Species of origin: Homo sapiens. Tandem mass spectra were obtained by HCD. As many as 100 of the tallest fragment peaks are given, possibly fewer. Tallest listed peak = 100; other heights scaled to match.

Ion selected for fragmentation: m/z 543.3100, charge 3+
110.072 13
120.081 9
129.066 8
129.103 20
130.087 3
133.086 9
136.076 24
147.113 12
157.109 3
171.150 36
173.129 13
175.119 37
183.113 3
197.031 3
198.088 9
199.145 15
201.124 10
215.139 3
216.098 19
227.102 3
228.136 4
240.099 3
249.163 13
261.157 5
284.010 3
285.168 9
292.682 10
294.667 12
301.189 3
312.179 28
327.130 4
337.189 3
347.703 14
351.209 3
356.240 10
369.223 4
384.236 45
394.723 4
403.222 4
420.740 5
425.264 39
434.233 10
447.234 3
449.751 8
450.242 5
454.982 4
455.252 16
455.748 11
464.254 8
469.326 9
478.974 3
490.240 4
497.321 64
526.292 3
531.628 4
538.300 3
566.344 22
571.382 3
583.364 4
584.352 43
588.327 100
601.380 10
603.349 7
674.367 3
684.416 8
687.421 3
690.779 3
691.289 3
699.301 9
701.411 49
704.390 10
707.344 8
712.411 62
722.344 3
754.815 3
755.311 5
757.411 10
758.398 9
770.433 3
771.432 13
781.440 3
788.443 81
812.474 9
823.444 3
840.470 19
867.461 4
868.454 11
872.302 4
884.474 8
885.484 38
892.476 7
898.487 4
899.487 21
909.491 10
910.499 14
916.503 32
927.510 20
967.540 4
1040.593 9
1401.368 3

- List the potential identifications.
  1. RQVLSQQSLYLHR (confident, 99%)

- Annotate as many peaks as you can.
  immonium H 110.072
immonium Y 136.076
y1-H2O 157.109
int. LS-CO 173.129
y1 175.119
int. LS-H2O 183.113
int. SQ-H2O 198.088
int. LS 201.124
int. SQ 216.098
int. QV 228.136
b4^2 249.163
b2 285.168
b5^2 292.682
y4^2 294.667
y2 312.179
b6-H2O^2 347.703
y5^2 351.209
a3 356.240
b3 384.236
y6^2 394.723
b7^2 420.740
y3 425.264
y7-H2O^2 449.751
y7-NH3^2 450.242
b8-H2O^2 455.252
b8^2 464.254
a4 469.326
b4 497.321
b5-H2O 566.344
b5 584.352
y4 588.327
a6 684.416
y5 701.411
b6 712.411
y6-H2O 770.433
y6 788.443
a7 812.474
b7-NH3 823.444
b7 840.470
y7-H2O 898.487
b8-H2O 909.491
y7 916.503
b8 927.510
b9 1040.593

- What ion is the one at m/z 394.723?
  The signal at m/z 394.723 is annotated y6^2: the last 6 residues (SLYLHR), charge 2+.

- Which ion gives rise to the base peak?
  The annotation at m/z 588.327 is y4, which stands for the last 4 residues (YLHR), charge 1+.